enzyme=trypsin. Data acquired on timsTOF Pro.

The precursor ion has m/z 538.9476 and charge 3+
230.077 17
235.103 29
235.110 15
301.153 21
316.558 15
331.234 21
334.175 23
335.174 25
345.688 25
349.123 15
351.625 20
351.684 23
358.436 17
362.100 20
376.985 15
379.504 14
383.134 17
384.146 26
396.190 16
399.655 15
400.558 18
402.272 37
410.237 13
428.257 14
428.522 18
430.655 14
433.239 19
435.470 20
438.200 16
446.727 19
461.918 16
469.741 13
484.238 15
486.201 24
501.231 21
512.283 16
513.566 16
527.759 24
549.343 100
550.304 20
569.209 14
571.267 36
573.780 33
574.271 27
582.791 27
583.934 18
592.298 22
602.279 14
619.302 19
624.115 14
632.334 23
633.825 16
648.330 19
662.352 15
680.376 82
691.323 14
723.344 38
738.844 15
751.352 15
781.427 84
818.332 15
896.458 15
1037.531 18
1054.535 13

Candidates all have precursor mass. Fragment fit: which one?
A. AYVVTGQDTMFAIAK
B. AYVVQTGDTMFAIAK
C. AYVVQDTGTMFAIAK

Option B: AYVVQTGDTMFAIAK. Matched fragment ions of the b and y series: 9 for A, 12 for B and 10 for C.

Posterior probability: 99%
Marked peaks: 331.234 y_3, 402.272 y_4, 549.343 y_5, 680.376 y_6, 781.427 y_7, 896.458 y_8, 1054.535 y_10, 527.759 y_10²⁺, 235.110 b_2, 334.175 b_3, 433.239 b_4, 662.352 b_6, 582.791 y_11-H2O²⁺, 632.334 y_12-H2O²⁺